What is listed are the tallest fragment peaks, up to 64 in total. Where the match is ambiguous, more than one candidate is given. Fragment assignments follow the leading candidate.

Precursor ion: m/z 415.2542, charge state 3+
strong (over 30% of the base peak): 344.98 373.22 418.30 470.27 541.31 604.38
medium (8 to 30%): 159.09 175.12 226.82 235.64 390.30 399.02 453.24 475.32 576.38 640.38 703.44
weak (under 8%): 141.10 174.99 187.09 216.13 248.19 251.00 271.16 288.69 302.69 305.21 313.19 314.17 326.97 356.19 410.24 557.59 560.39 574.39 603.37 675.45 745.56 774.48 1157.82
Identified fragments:
ion	m/z
imm. W	159.09
y1	175.12
y4++	235.64
y5++	271.16
whole tag	305.21
y3-NH3	356.19
y3	373.22
a1	390.30
b1	418.30
y4-NH3	453.24
y4	470.27
y5	541.31
a2	576.38
b2	604.38
y6	640.38
a3	675.45
b3	703.44
b4	774.48
Peptide call: [+304.2071]-LWVAPPTR (very high)
Bond coverage: 6 of 7 | Observed mass: 1242.741 Da | Order taken from the database: P6-T7

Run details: The protease here was trypsin. Instrument | Orbitrap Fusion Lumos.